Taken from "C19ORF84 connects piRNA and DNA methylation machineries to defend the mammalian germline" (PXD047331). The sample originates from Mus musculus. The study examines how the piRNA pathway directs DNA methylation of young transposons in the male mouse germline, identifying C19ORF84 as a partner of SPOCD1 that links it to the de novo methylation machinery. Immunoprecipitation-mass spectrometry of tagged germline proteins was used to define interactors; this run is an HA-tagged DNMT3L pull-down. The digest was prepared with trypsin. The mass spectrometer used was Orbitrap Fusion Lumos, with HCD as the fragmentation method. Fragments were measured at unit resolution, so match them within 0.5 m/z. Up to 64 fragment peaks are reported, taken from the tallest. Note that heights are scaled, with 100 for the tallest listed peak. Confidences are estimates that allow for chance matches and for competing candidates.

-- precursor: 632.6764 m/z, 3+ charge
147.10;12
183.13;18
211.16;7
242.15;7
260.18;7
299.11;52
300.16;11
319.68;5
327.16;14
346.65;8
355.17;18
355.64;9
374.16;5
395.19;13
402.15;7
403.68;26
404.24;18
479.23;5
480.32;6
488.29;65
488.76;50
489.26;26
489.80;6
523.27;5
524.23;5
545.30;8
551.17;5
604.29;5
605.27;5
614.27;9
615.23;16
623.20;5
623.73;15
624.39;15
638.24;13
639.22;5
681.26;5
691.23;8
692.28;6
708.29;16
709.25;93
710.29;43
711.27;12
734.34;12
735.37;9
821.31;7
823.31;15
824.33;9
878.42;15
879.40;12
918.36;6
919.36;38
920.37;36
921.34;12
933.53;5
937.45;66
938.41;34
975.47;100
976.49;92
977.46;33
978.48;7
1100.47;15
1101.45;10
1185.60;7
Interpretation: HDLLLARTIGDRMGEAK - 0.35; alternatively other - 0.65
Measured neutral mass: 1895.007 Da
What each peak is:
y1	147.10
y7^2+	403.68
y4	404.24
b4	479.23
y9^2+	488.76
b12^2+	681.26
y6	691.23
y13^2+	709.25